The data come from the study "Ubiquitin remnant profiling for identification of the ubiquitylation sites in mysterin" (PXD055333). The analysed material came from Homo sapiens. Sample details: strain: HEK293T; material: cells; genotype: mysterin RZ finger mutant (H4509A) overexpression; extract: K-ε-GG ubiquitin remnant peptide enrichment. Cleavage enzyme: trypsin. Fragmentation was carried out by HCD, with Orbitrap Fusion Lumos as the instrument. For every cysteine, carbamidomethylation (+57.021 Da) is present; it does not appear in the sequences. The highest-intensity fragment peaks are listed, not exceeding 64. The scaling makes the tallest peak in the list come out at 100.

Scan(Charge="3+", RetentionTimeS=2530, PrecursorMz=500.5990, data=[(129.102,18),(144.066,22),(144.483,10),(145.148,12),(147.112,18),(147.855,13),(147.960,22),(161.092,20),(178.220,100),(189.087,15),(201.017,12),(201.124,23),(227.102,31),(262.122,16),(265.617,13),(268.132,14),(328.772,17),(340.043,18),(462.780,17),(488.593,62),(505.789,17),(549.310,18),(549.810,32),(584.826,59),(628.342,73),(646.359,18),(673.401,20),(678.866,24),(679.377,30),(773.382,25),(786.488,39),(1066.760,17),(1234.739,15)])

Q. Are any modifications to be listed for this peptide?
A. Yes, the following: acetylation on the N-terminus and a diglycine remnant of ubiquitin on K10.

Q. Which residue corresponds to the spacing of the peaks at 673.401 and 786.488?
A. Delta = 113.087; match: leucine or isoleucine (L/I) (residue mass 113.084).

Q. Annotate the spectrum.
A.
129.102 → y1-H2O
144.066 → b1
147.112 → y1
227.102 → b2-H2O
505.789 → y8(2+)
549.310 → y9(2+)
584.826 → y10(2+)
628.342 → y11(2+)
673.401 → y5
678.866 → y12(2+)
786.488 → y6

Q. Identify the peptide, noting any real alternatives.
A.
- [Acetyl]-TTSASSHLNK[GG]GIK | highly likely
- [Acetyl]-TTSASSHLNKGIK[GG] | less likely

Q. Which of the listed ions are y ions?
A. y1, y5, y6, y8, y9, y10, y11 and y12.